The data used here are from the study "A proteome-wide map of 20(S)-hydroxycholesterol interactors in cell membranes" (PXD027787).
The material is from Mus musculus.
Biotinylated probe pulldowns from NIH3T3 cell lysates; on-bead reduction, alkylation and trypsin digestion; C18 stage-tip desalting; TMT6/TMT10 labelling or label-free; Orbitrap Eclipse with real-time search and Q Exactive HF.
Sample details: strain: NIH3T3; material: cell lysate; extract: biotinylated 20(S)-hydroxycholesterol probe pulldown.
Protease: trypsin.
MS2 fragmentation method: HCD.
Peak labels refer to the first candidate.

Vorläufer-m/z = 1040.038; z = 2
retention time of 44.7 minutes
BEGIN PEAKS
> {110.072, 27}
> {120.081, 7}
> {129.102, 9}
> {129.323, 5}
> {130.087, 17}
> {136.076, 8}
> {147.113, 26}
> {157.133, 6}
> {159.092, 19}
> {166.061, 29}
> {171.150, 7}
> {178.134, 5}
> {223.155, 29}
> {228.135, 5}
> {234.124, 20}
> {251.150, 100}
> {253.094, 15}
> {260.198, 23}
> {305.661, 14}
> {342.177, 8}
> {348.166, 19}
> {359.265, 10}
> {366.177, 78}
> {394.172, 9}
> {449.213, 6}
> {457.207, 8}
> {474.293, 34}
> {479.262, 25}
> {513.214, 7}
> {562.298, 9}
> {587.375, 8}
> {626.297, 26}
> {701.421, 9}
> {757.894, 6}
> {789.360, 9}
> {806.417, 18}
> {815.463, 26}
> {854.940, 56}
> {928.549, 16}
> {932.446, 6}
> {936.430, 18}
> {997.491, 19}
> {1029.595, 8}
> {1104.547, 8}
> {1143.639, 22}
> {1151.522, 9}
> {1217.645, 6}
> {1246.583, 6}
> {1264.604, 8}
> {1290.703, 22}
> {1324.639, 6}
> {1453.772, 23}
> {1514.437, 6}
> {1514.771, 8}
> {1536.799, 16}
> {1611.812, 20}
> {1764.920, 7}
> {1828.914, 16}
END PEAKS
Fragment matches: {"y1": 147.113, "y2": 260.198, "y3": 359.265, "y4": 474.293, "y5": 587.375, "y6": 701.421, "y7": 815.463, "y8": 928.549, "y9": 1029.595, "y10": 1143.639, "y11": 1290.703, "y12": 1453.772, "y15": 1828.914, "b2": 251.150, "b3": 366.177, "b4": 479.262, "b5": 626.297, "b6": 789.360, "b7": 936.430, "b9": 1151.522, "b10": 1264.604, "y1-H2O": 129.102, "y1-NH3": 130.087, "y13-CH4SO": 1536.799, "y15-CH4SO": 1764.920, "b3-H2O": 348.166, "b5-CH4SO": 562.298, "a2": 223.155, "internal-LN": 228.135, "internal-HD": 253.094, "internal-LNN": 342.177, "internal-NNID": 457.207, "internal-HDLM(ox)": 513.214, "immonium H": 110.072, "immonium F": 120.081, "immonium Y": 136.076}
Putative IDs:
1) LHDLM(ox)YFNTLNNIDVIK (confident, 99%)
Mods: oxidation on M5; Formula: C94H147N23O28S; Intensity explained: 71%; Protein match: Cytosolic phospholipase A2 (Pla2g4a, P47713); Measured neutral mass: 2078.061 Da; Residues whose order the peaks leave open: L1-H2